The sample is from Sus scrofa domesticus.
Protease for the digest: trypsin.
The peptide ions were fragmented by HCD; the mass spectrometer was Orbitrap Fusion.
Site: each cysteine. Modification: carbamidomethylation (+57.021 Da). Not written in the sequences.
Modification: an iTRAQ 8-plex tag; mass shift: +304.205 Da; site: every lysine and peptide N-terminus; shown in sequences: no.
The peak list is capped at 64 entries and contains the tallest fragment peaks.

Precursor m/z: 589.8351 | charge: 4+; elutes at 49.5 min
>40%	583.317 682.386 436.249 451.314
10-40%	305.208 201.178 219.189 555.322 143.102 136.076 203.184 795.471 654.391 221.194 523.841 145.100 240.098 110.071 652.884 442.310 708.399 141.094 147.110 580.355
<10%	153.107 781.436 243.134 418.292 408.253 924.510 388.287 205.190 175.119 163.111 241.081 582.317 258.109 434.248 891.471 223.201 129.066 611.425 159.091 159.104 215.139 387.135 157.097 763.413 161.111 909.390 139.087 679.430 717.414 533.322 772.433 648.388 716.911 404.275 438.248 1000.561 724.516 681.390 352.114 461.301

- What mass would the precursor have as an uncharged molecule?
  2355.311 Da, where the mass equals 4 times (m/z − 1.00728).

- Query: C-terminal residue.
  K, lysine.

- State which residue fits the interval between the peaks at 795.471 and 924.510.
  Taking the difference yields 129.039, in agreement with glutamate (E), residue mass 129.043.

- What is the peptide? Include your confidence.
  MFVLEQEEYKK [confident, 99%]

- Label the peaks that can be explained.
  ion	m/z
y1	451.314
y2^2+	442.310
y3^2+	523.841
y5^2+	652.884
y6^2+	716.911
y7^2+	781.436
b1	436.249
b2	583.317
b3	682.386
b4	795.471
b5	924.510
y6-NH3^2+	708.399
y7-H2O^2+	772.433
a1	408.253
a2	555.322
a3	654.391
internal LE-CO	215.139
internal EQ-H2O	240.098
internal LE	243.134
internal EQ	258.109
imm(Y)	136.076
y6^2+ 13C	717.414